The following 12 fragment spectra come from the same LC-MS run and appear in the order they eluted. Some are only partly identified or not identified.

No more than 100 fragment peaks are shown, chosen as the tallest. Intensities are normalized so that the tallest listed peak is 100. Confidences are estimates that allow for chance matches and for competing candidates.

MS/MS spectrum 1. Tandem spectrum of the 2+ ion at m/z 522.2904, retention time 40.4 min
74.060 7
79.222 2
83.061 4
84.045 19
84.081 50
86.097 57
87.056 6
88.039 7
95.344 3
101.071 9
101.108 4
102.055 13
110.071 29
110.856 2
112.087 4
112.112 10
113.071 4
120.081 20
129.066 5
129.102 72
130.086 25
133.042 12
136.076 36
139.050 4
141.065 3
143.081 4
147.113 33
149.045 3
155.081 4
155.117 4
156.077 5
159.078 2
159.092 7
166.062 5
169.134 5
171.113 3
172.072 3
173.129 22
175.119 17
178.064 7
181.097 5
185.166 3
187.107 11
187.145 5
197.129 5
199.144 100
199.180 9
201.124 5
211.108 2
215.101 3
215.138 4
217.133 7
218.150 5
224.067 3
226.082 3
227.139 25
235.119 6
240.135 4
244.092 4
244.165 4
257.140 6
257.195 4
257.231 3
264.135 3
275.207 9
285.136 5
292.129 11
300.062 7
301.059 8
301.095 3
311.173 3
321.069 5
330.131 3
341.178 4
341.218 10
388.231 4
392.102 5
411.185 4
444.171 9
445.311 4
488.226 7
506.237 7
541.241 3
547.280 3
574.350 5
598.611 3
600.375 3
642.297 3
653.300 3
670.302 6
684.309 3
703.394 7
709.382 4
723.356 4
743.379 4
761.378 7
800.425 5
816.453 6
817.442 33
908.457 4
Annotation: 199.14 is a2; 129.10 is y1-18; 86.10 is L/I immonium; 84.08 is K-17 immonium; 817.44 is y7; 147.11 is y1; 227.14 is b2; 130.09 is y1-17; 84.05 is E-18 immonium; 102.06 is E immonium; 275.21 is y2; 444.17 is internal NEEA; 703.39 is y6; 87.06 is N immonium; 670.30 is b6; 574.35 is y5; 800.43 is y7-17; 257.20 is y2-18; 101.11 is K immonium; 341.18 is b3; 445.31 is y4; 330.13 is internal EEA
Top hit: [Delta:H(2)C(2)]-SLNEEAVKK
Confidence in the match: 0.80

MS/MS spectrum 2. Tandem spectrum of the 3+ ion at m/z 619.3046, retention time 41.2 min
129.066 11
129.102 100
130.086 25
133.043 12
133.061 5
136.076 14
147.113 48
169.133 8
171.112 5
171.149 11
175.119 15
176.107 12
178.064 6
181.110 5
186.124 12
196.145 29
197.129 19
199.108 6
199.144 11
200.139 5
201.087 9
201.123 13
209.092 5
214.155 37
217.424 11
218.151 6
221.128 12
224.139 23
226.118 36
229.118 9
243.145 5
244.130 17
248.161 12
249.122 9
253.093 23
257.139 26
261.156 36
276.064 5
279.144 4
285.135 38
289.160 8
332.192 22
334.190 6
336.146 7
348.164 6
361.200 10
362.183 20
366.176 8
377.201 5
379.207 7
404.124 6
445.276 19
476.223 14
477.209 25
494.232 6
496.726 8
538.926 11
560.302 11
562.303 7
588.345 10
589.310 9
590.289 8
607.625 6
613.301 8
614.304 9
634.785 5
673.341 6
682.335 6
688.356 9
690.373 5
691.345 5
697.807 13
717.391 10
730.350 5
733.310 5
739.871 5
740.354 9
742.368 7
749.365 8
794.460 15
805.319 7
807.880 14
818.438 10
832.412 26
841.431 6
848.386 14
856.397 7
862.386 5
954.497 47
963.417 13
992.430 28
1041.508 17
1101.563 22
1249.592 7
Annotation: 129.10 is y1-18; 147.11 is y1; 214.16 is a2; 261.16 is y2; 130.09 is y1-17; 477.21 is b4-17; 224.14 is b2-18; 332.19 is y3; 362.18 is b3-17; 445.28 is y4; 244.13 is y2-17; 476.22 is b4-18; 807.88 is y14^2; 848.39 is y7; 697.81 is b12-17^2; 963.42 is y8; 133.04 is C(cam) immonium; 560.30 is y5; 361.20 is b3-18; 688.36 is y6; 589.31 is b5-18; 613.30 is p-18^3; 366.18 is internal IHD; 590.29 is b5-17; 1249.59 is y11; 379.21 is b3; 494.23 is b4; 404.12 is internal DC[Carbamidomethyl]Q; 691.35 is b6-17; 243.15 is y2-18; 730.35 is y13-18^2
Top hit: QIHDITGKDC[Carbamidomethyl]QDIANK
Confidence in the match: 0.99

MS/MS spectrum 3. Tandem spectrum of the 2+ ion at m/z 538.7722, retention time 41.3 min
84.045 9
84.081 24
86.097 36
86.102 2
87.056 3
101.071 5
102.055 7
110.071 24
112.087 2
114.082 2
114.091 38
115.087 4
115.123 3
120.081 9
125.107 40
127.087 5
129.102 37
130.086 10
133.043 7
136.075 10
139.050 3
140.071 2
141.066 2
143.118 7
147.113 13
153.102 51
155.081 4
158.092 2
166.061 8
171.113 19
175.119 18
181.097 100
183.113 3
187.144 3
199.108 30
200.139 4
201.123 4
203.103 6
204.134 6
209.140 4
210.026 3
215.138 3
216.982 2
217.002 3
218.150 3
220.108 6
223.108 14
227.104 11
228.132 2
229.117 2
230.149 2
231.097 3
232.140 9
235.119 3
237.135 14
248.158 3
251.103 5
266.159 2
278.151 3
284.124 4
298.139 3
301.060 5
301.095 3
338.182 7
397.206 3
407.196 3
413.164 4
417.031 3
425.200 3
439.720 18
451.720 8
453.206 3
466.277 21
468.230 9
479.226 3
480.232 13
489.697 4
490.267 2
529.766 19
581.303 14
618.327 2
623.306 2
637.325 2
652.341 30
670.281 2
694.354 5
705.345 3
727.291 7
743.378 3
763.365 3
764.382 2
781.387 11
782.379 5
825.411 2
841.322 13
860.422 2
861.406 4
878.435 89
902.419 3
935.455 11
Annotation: 181.10 is b2-18; 878.44 is y7; 114.09 is a1; 199.11 is b2; 652.34 is y5; 84.08 is K-17 immonium; 466.28 is y3; 171.11 is a2; 529.77 is p-18^2; 439.72 is y7^2; 175.12 is y1; 581.30 is y4; 227.10 is internal PE; 781.39 is y6; 935.46 is y8; 136.08 is Y immonium; 84.05 is E-18 immonium; 468.23 is y8^2; 451.72 is b8^2; 338.18 is y2; 102.06 is E immonium; 127.09 is internal GP-28; 413.16 is internal PEAD; 284.12 is internal GPE; 155.08 is internal GP; 861.41 is y7-17; 407.20 is b4-18; 278.15 is b3-18; 763.37 is y6-18; 298.14 is internal PEA; 425.20 is b4; 902.42 is b8; 397.21 is a4; 112.09 is R-17 immonium; 158.09 is y1-17; 860.42 is y7-18
Top hit: [Acetyl]-VGPEADKYR
Confidence in the match: 0.80

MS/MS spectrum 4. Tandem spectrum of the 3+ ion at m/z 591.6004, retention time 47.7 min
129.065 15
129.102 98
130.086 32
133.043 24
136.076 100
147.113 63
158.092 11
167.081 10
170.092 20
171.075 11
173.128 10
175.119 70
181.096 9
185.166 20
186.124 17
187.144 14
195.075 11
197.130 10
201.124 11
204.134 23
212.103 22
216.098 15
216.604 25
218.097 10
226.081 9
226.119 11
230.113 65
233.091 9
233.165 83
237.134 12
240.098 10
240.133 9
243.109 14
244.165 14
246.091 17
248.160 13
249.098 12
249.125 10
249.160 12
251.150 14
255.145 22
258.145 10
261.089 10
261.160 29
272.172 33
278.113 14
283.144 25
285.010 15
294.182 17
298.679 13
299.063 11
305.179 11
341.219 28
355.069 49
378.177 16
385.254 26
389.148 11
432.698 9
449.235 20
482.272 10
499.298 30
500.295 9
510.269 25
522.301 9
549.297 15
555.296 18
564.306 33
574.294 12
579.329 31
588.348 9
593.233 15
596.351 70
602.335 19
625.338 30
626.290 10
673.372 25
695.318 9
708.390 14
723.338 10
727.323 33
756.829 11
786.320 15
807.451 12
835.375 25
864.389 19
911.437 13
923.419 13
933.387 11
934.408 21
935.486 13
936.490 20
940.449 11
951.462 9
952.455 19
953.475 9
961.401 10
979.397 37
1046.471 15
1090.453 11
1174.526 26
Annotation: 136.08 is Y immonium; 129.10 is y1-18; 233.17 is a2; 147.11 is y1; 979.40 is y9; 727.32 is y7; 130.09 is y1-17; 261.16 is b2; 216.60 is y5-17^2; 204.13 is y2; 449.24 is y5; 864.39 is y8; 186.12 is y2-18; 1046.47 is b8; 305.18 is y3; 756.83 is y13^2; 1090.45 is y10-17; 961.40 is y9-18; 432.70 is y8^2
Top hit: IFYNQQN[Deamidated]HYDGSTGK
Confidence in the match: 0.80
Lower-ranked matches: IFYN[Deamidated]QQNHYDGSTGK, 0.10

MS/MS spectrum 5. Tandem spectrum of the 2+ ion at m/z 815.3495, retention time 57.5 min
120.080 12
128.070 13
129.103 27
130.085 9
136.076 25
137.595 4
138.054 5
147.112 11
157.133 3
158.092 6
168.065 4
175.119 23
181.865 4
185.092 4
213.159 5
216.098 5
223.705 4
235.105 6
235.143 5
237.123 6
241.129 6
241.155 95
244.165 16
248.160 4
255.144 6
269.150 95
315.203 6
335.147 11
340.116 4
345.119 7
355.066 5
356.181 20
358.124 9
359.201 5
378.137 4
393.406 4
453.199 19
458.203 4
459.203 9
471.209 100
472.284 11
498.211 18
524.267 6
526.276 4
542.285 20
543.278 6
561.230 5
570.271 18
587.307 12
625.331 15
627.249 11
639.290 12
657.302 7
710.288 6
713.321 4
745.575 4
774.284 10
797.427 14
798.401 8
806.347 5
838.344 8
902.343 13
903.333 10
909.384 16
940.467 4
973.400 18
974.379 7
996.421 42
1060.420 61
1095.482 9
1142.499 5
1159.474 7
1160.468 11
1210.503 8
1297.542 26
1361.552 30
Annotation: 471.21 is b4; 241.16 is a2; 269.15 is b2; 1060.42 is y8; 996.42 is y8-64; 1361.55 is y11; 1297.54 is y11-64; 136.08 is Y immonium; 175.12 is y1; 356.18 is b3; 453.20 is b4-18; 973.40 is y7; 498.21 is y3; 570.27 is b5; 909.38 is y7-64; 902.34 is y6; 639.29 is b6-18; 335.15 is y2; 627.25 is y4; 1160.47 is y9+i; 774.28 is y5; 1095.48 is y9-64; 1210.50 is y10-64; 838.34 is y6-64; 1159.47 is y9; 657.30 is b6; 710.29 is y5-64; 158.09 is y1-17; 806.35 is p-18^2
Top hit: [Delta:H(2)C(2)]-LESDVSAQM[Oxidation]EYC[Carbamidomethyl]R
Confidence in the match: 0.90

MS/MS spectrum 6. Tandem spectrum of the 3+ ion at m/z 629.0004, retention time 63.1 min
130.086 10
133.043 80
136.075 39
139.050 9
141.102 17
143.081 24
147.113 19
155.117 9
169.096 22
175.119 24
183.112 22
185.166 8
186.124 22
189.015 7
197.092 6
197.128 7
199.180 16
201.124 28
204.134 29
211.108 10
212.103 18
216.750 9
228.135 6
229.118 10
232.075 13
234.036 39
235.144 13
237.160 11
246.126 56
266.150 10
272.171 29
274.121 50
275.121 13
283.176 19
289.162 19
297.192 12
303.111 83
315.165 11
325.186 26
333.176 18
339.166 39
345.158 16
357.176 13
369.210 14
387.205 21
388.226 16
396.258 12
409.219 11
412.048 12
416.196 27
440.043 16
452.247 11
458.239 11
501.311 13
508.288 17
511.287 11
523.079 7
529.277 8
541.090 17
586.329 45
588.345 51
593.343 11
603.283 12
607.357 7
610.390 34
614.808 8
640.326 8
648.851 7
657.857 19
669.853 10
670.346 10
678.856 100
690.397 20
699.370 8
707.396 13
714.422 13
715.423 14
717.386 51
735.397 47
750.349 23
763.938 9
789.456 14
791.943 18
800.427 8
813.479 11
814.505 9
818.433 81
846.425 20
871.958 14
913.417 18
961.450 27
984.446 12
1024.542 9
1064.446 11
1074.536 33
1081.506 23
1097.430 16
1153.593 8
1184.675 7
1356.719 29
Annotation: 678.86 is y11^2; 303.11 is b3; 133.04 is C(cam) immonium; 717.39 is y6; 735.40 is y12^2; 1074.54 is y9; 204.13 is y2; 1356.72 is y11; 416.20 is b4; 961.45 is y8; 143.08 is b2; 186.12 is y2-18; 387.21 is internal C[Carbamidomethyl]LL; 846.43 is y7; 147.11 is y1; 333.18 is y3; 791.94 is y13^2; 345.16 is internal AC[Carbamidomethyl]L; 871.96 is y14^2; 275.12 is a3; 396.26 is internal LPK[Carbamidomethyl]; 315.17 is y3-18; 458.24 is internal AC[Carbamidomethyl]LL; 511.29 is b9-18^2; 669.85 is y11-18^2; 130.09 is y1-17; 670.35 is y11-17^2; 699.37 is y6-18; 640.33 is internal PK[Carbamidomethyl]LDE; 529.28 is b5
Top hit: AAC[Carbamidomethyl]LLPK[Carbamidomethyl]LDELRDEGK
Confidence in the match: 0.75

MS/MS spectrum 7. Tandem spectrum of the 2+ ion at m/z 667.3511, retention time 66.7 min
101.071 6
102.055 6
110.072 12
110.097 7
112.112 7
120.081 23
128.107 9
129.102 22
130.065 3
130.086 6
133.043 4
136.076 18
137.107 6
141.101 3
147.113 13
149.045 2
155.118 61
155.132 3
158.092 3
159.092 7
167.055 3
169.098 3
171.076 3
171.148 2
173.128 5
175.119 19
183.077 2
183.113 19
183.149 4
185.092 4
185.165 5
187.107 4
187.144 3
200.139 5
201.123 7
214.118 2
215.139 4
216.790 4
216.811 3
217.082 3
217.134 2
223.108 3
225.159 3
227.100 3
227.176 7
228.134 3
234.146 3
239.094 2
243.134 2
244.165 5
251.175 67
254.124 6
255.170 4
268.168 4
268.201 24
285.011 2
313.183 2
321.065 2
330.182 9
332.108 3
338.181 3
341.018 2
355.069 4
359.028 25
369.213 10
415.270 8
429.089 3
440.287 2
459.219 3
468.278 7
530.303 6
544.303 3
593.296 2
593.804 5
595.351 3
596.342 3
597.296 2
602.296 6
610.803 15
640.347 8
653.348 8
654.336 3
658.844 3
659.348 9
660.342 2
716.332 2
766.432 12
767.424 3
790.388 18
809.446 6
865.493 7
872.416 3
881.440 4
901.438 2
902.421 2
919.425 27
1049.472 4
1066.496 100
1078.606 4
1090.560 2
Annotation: 1066.50 is y8; 251.18 is b2-17; 919.43 is y7; 268.20 is b2; 120.08 is F immonium; 175.12 is y1; 790.39 is y6; 659.35 is y5; 330.18 is y5^2; 415.27 is b3; 112.11 is a1; 102.06 is E immonium; 530.30 is y4; 101.07 is Q immonium; 200.14 is internal NL-28; 1049.47 is y8-17; 338.18 is b5^2; 158.09 is y1-17; 228.13 is internal NL; 658.84 is p-17^2
Top hit: [Delta:H(2)C(2)]-IKFEMEQNLR
Confidence in the match: 0.45

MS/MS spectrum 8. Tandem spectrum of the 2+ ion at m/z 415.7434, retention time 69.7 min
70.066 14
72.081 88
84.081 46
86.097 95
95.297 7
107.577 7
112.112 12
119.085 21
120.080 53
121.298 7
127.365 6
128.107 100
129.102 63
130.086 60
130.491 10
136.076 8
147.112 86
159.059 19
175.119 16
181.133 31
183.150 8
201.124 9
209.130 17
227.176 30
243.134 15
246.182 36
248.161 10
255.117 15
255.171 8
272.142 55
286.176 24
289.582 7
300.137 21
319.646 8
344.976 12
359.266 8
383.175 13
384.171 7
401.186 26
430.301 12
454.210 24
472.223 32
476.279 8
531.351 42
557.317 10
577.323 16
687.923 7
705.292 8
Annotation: 86.10 is L/I immonium; 72.08 is V immonium; 147.11 is y1; 129.10 is y1-18; 130.09 is y1-17; 272.14 is a2; 84.08 is K-17 immonium; 531.35 is y5; 246.18 is y2; 472.22 is b4; 401.19 is b3; 454.21 is b4-18; 286.18 is internal LTA; 300.14 is b2; 159.06 is a1; 383.18 is b3-18; 430.30 is y4; 359.27 is y3
Top hit: [Delta:H(2)C(2)]-C[Carbamidomethyl]LTAIVK
Confidence in the match: 0.90

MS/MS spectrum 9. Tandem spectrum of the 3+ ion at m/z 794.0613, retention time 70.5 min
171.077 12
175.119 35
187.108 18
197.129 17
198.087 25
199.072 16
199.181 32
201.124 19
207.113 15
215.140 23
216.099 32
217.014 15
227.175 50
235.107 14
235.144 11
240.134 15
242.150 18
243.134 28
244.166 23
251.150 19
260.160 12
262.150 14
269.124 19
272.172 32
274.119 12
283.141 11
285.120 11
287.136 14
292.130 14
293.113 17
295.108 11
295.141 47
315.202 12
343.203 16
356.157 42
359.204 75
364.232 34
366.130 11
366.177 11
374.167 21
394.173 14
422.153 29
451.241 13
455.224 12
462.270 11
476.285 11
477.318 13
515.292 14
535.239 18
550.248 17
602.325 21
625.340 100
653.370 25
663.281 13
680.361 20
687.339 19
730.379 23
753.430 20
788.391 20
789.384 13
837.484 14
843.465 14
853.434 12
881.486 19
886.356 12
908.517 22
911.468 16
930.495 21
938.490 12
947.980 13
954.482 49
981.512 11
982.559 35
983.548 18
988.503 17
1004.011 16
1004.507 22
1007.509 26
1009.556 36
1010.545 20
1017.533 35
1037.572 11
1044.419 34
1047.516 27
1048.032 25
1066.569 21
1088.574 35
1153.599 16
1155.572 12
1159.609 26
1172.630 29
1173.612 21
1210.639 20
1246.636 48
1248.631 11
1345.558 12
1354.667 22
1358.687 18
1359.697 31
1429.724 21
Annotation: 625.34 is y6; 954.48 is y16^2; 356.16 is b4-18; 1009.56 is y9; 175.12 is y1; 272.17 is y2; 1172.63 is y10; 1047.52 is y18^2; 1004.51 is y17^2+i; 374.17 is b4; 1429.72 is y12; 753.43 is y7; 788.39 is p-17^3; 269.12 is b3-18; 881.49 is y8; 1358.69 is y11; 1004.01 is y17^2; 343.20 is y3; 287.14 is b3; 853.43 is y14^2; 455.22 is b5-18; 1155.57 is y10-17; 366.13 is internal S[Formyl]SY; 283.14 is internal PGQ
Top hit: ASQSVS[Formyl]SYLAWYQQKPGQAPR
Confidence in the match: 0.45
Lower-ranked matches: ASQSVSS[Formyl]YLAWYQQKPGQAPR, 0.45

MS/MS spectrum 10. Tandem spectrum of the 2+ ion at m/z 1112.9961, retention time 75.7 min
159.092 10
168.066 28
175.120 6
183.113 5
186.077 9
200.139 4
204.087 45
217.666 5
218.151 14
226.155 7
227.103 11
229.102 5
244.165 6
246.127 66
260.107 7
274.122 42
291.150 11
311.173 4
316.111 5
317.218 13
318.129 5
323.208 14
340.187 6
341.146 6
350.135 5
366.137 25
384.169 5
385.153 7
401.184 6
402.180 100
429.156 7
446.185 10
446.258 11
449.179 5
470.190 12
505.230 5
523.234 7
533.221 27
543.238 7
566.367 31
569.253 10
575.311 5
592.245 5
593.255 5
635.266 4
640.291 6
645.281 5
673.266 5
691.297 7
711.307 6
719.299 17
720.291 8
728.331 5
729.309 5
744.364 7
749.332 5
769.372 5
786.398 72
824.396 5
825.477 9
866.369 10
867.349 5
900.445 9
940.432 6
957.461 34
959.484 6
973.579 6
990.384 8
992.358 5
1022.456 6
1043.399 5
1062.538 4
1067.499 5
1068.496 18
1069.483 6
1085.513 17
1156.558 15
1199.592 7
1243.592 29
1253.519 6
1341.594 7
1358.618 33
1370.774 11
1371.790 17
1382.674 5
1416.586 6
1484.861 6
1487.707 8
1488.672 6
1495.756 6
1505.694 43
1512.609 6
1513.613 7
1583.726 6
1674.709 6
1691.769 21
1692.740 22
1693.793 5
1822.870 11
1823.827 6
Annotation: 402.18 is b3; 786.40 is y7; 246.13 is a2; 1505.69 is y14; 274.12 is b2; 957.46 is y9; 1358.62 is y13; 1243.59 is y12; 533.22 is b4; 1691.77 is y15; 1068.50 is y10-17; 1085.51 is y10; 719.30 is b5; 1156.56 is y11; 218.15 is y2; 317.22 is y3; 470.19 is internal PNEE; 446.26 is y4; 446.19 is internal QMW; 866.37 is b6; 159.09 is W immonium; 569.25 is internal PNEEV; 900.45 is y8; 385.15 is b3-17; 1341.59 is y13-17; 260.11 is internal QM; 1488.67 is y14-17; 640.29 is internal PNEEVA; 940.43 is y9-17; 341.15 is internal PNE; 769.37 is y7-17; 318.13 is internal MW; 350.14 is internal FDS; 593.26 is internal QMWF; 384.17 is b3-18; 449.18 is internal WFD; 505.23 is a4; 200.14 is y2-18
Top hit: C[Carbamidomethyl]IQMWFDSAQGNPNEEVAK as its M+1 isotope
Confidence in the match: 0.99

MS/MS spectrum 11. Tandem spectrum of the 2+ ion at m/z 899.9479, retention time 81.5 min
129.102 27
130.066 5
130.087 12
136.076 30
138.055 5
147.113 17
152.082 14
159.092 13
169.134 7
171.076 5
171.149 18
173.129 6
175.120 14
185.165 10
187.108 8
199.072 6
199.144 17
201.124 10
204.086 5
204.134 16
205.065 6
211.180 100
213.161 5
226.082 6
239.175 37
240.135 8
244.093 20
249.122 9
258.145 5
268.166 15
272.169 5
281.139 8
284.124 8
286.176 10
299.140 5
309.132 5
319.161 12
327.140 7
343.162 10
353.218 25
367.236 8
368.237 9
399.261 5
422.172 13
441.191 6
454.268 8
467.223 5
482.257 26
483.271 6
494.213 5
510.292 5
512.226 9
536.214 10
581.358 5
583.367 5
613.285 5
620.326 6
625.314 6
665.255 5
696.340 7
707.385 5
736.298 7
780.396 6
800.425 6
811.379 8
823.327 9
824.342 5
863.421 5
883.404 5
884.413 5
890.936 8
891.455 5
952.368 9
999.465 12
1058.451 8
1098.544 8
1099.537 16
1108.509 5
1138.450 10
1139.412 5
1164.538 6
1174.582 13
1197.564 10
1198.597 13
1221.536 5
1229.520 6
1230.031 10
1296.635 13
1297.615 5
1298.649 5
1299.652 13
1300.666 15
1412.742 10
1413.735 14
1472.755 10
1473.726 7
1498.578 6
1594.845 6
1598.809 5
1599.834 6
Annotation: 129.10 is y1-18; 147.11 is y1; 1099.54 is y10-18; 152.08 is a1; 159.09 is W immonium; 1174.58 is y11; 130.09 is y1-17; 1472.76 is y14; 512.23 is b4; 890.94 is p-18^2; 327.14 is b2; 800.43 is y7-17; 441.19 is b3; 625.31 is b5; 494.21 is b4-18; 309.13 is b2-18
Top hit: [Acetyl]-HFNALGGWGELQNSVK
Confidence in the match: 0.35

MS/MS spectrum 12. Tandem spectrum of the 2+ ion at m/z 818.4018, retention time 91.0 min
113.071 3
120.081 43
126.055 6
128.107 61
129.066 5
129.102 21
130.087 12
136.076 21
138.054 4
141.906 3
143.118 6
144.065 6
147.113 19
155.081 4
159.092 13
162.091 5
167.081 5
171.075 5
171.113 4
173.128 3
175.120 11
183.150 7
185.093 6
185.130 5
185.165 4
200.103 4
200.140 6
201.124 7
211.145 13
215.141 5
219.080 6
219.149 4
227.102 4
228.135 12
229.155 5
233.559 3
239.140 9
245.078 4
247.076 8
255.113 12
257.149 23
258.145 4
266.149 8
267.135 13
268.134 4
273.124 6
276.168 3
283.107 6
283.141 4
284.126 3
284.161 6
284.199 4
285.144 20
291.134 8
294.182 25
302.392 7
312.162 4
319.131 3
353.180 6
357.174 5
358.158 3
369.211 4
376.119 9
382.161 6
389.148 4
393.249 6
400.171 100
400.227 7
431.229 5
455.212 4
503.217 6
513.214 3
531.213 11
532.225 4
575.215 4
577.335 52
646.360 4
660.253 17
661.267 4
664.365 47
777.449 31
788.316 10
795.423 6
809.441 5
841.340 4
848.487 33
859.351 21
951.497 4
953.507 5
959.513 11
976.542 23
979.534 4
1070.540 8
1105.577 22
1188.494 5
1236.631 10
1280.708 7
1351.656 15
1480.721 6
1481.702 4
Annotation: 400.17 is b3; 128.11 is a1; 577.34 is y5; 664.37 is y6; 120.08 is F immonium; 848.49 is y8; 777.45 is y7; 294.18 is y2; 257.15 is a2; 976.54 is y9; 1105.58 is y10; 129.10 is y1-18; 859.35 is b7; 285.14 is b2; 147.11 is y1; 660.25 is b5; 1351.66 is y12; 267.14 is b2-18; 130.09 is y1-17; 531.21 is b4; 959.51 is y9-17; 1236.63 is y11; 788.32 is b6; 376.12 is internal EDM; 247.08 is internal DM; 266.15 is internal PSV-18; 201.12 is internal LS; 503.22 is a4; 382.16 is b3-18; 284.16 is internal PSV; 219.08 is internal DM-28; 185.09 is internal SP; 393.25 is y3; 167.08 is internal SP-18; 431.23 is internal PSVF; 245.08 is internal ED; 841.34 is b7-18; 646.36 is y6-18; 389.15 is internal MEQ; 369.21 is internal ALSP; 200.10 is internal QA; 173.13 is internal LS-28; 276.17 is y2-18
Top hit: [Acetyl]-LEDMEQALSPSVFK
Confidence in the match: 0.85

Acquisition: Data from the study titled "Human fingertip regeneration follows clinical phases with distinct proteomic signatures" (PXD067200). The sample derives from Homo sapiens. Conditions of this sample: material: wound fluid; clinical group: fingertip amputation wound; treatment: silicone finger cap. Digest: trypsin. Acquired on Q Exactive HF.